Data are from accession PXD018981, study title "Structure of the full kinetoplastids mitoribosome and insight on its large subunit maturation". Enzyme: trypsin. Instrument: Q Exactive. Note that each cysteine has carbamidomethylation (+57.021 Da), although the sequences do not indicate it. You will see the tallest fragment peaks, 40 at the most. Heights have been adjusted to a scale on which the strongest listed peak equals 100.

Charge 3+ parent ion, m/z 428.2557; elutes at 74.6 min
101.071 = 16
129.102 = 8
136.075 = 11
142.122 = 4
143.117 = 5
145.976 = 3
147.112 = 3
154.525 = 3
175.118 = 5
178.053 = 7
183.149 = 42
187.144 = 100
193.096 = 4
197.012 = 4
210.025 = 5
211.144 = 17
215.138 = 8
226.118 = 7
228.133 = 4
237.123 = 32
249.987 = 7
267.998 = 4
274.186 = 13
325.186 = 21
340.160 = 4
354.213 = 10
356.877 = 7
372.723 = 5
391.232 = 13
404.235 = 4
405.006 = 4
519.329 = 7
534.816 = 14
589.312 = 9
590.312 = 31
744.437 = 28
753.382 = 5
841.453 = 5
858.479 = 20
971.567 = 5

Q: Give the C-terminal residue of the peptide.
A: The residue is lysine (K).

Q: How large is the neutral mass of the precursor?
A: 1281.745 Da; that is (m/z − 1.00728) times 3.

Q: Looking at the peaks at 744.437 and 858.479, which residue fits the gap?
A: The residue mass of asparagine (N) is 114.043, which matches the gap of 114.042.

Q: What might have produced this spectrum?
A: TIPINPQKPFK
Certainty: 99%

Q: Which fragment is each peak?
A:
mz,ion
101.071,Imm-Q
129.102,y1-H2O
147.112,y1
183.149,int IP-CO
187.144,a2
211.144,int IP
215.138,b2
226.118,int PQ
228.133,int IN
325.186,int PIN
340.160,int NPQ
354.213,int PQK
356.877,y9³⁺
372.723,y6²⁺
391.232,y3
519.329,y4
534.816,y9²⁺
744.437,y6
841.453,y7-NH3
858.479,y7
971.567,y8